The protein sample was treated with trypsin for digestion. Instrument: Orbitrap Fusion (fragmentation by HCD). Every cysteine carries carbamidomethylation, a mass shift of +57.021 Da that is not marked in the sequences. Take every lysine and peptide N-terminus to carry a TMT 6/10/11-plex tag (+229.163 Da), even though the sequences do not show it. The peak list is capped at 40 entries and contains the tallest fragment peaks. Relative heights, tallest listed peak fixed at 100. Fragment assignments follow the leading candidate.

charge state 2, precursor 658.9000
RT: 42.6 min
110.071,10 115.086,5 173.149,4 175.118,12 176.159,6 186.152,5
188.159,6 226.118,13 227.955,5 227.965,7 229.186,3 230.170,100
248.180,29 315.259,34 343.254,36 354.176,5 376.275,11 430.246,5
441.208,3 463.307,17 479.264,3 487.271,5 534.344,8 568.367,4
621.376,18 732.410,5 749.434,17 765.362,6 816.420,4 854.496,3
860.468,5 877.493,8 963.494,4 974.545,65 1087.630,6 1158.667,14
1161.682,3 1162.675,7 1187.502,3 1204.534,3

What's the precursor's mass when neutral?
The calculation (m/z − 1.00728) × 2 returns 1315.785 Da.

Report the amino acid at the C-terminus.
Lysine, written K.

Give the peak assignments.
376.275: y1 +K
463.307: y2 +S
534.344: y3 +A
621.376: y4 +S
749.434: y5 +Q
877.493: y6 +Q
974.545: y7 +P
343.254: b1 +L
568.367: b3 +PQ
854.496: b6 +QSA
732.410: y5-NH3
860.468: y6-NH3
430.246: y6-H2O++
479.264: y7-NH3++
315.259: a1
226.118: int(PQ)
354.176: int(PQQ)
441.208: int(PQQS)
230.170: tag ion

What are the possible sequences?
1) LPQQSASK [secure, 99%]